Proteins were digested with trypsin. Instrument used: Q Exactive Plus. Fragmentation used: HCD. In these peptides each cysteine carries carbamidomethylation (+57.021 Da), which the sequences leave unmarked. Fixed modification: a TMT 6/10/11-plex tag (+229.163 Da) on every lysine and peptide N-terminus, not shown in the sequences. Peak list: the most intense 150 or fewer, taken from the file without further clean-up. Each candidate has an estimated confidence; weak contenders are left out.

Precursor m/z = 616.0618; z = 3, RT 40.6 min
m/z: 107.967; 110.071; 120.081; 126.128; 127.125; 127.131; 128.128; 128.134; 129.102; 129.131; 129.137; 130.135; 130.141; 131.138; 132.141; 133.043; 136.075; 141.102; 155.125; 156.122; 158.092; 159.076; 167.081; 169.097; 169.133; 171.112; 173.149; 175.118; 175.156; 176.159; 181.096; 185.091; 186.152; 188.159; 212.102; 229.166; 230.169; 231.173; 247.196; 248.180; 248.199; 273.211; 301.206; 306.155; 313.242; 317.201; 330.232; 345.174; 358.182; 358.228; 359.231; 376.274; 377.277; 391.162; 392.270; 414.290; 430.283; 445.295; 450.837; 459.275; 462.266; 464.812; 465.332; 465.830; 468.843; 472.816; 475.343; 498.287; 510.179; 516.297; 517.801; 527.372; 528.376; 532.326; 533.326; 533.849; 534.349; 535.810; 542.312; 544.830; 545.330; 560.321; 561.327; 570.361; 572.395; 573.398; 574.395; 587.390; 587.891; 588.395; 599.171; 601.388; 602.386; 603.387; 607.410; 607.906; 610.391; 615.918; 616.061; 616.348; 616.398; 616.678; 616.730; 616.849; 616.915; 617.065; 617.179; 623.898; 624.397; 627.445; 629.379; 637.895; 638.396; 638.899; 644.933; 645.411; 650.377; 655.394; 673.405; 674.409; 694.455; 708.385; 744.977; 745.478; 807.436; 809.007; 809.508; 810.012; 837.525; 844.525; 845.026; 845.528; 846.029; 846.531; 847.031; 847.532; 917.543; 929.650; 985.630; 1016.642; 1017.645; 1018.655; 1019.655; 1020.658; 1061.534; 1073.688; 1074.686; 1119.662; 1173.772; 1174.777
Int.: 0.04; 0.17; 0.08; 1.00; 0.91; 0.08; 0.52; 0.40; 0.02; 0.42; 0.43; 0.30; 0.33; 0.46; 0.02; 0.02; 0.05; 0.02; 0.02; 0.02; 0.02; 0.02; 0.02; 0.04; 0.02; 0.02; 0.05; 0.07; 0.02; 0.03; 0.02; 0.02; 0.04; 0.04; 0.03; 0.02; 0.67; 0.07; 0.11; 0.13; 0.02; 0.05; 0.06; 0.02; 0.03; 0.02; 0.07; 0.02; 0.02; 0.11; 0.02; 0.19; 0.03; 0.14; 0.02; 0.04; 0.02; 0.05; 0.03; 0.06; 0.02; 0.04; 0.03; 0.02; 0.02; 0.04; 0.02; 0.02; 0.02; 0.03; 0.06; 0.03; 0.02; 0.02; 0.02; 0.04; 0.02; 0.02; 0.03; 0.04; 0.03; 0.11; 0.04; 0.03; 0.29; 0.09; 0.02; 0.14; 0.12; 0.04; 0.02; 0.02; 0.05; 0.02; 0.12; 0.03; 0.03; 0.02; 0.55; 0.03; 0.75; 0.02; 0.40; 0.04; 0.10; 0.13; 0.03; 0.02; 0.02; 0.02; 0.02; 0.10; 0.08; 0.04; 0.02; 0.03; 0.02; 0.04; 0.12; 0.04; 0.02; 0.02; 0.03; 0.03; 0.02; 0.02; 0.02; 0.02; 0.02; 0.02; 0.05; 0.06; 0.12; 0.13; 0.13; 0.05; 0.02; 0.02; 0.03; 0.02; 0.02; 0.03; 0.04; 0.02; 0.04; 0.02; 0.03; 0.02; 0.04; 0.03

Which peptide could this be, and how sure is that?
#1 QTTLPFKPVK | 0.99

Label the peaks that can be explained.
ion	m/z
reporter ion	126.128
reporter ion	127.125
prec^3+i	616.398
tag ion	230.169
prec^3	616.061
reporter ion	128.128
reporter ion	131.138
reporter ion	129.137
reporter ion	129.131
prec^3+2i	616.730
reporter ion	128.134
reporter ion	130.141
reporter ion	130.135
y3	572.395
y1	376.274
y6^2	587.390
prec^3+3i	617.065
b4	673.405
y6^2+i	587.891
b1	358.228
b3	560.321
b7^2	637.895
y3+i	573.398
imm F	120.081
reporter ion	127.131
b7^2+i	638.396
a1	330.232
tag ion+i	231.173
b2	459.275
internal PFK	602.386
b4-H2O	655.394
b4+i	674.409
b3+i	561.327
y6	1173.772
y6^2+2i	588.395
b7^2+2i	638.899
y6+i	1174.777
y4^2	465.332
b3-H2O	542.312
a4	645.411
prec-NH3^3	610.391
y1+i	377.277
y9^2	744.977
y9^2+i	745.478
y2	475.343
reporter ion+i	132.141
internal PFK+i	603.387
b7-NH3^2	629.379
a3	532.326
b1+i	359.231
y4	929.650
y4^2+i	465.830
y8^2	694.455

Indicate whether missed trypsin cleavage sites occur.
None.

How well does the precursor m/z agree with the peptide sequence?
Theory gives m/z 616.0638; the error is then -3.3 ppm.